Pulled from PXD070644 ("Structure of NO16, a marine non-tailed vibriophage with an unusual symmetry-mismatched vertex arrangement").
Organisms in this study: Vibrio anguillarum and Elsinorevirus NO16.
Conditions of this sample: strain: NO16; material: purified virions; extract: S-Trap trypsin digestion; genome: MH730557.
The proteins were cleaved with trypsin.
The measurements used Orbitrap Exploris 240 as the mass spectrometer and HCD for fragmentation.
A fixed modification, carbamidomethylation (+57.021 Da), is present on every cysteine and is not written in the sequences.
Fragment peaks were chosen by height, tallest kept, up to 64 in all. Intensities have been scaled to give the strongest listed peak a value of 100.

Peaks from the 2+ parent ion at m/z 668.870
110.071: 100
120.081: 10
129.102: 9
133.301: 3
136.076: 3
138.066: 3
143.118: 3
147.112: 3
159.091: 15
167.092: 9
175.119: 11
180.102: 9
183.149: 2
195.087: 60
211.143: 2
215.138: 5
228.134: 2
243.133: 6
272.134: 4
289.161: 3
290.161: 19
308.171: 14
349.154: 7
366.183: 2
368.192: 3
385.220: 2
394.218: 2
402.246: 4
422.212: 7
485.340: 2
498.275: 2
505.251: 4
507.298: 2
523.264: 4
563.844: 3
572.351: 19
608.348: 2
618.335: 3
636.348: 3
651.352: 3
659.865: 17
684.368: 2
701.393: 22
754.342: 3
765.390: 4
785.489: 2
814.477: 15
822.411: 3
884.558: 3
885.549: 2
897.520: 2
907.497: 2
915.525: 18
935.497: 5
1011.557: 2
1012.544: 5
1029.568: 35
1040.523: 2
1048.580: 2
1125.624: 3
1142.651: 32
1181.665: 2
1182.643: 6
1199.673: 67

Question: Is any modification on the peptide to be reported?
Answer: None.

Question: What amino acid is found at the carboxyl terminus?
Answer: R (arginine).

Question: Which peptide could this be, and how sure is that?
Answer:
1. HGLNTIEGIINR (0.99)

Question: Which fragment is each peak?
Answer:
  175.12 y1
  289.16 y2
  402.25 y3
  572.35 y5
  701.39 y6
  814.48 y7
  915.53 y8
  1029.57 y9
  1142.65 y10
  1199.67 y11
  195.09 b2
  308.17 b3
  422.21 b4
  523.26 b5
  636.35 b6
  765.39 b7
  822.41 b8
  935.50 b9
  1048.58 b10
  272.13 y2-NH3
  385.22 y3-NH3
  684.37 y6-NH3
  897.52 y8-H2O
  1011.56 y9-H2O
  1012.54 y9-NH3
  1125.62 y10-NH3
  1181.67 y11-H2O
  1182.64 y11-NH3
  290.16 b3-H2O
  505.25 b5-H2O
  618.34 b6-H2O
  167.09 a2
  394.22 a4
  608.35 a6
  907.50 a9
  659.87 p-H2O++
  215.14 int. TI
  228.13 int. LN
  243.13 int. IE
  110.07 immonium H

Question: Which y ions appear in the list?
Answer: y1, y2, y3, y5, y6, y7, y8, y9, y10 and y11.

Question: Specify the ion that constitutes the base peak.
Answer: Identity of m/z 110.071: immonium H - the immonium ion of histidine.

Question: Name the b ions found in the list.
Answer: b2, b3, b4, b5, b6, b7, b8, b9 and b10.

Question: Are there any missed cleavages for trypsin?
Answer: There are none.